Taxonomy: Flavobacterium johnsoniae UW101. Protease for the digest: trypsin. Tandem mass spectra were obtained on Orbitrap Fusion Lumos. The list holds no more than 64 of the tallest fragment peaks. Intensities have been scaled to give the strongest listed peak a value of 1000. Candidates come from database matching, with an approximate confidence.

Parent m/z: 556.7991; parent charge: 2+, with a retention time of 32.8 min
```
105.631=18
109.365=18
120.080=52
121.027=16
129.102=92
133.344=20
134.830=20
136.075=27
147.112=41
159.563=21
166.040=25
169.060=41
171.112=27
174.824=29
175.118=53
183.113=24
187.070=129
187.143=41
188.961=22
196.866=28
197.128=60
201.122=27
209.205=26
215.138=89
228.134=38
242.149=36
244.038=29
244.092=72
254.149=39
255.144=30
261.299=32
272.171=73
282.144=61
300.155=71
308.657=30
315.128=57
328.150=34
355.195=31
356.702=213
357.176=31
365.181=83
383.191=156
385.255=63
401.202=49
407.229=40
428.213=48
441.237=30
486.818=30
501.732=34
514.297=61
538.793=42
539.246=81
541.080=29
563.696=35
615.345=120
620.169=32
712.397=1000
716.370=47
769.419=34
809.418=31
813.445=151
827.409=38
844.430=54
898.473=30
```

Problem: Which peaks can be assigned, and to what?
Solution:
175.118: y1 +R
272.171: y2 +P
385.255: y3 +I
514.297: y4 +E
615.345: y5 +T
712.397: y6 +P
356.702: y6++
813.445: y7 +T
407.229: y7++
187.070: b2 +EG
300.155: b3 +L
401.202: b4 +T
255.144: y2-NH3
169.060: b2-H2O
282.144: b3-H2O
383.191: b4-H2O
171.112: int(GL)
187.143: int(LT-CO)
197.128: int(LT-H2O)
215.138: int(LT)
328.150: int(PTE)

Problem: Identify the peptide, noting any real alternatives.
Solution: EGLTPTEIPR (prob. 99%)

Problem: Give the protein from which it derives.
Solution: Esterase (Fjoh_2146, A5FHZ0), residues 225 to 234.

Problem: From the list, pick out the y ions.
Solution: y1, y2, y3, y4, y5, y6 and y7.

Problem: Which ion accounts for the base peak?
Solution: m/z 712.397 is identified as y6, representing the last 6 residues (PTEIPR), charge 1+.

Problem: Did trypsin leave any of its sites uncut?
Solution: It has none.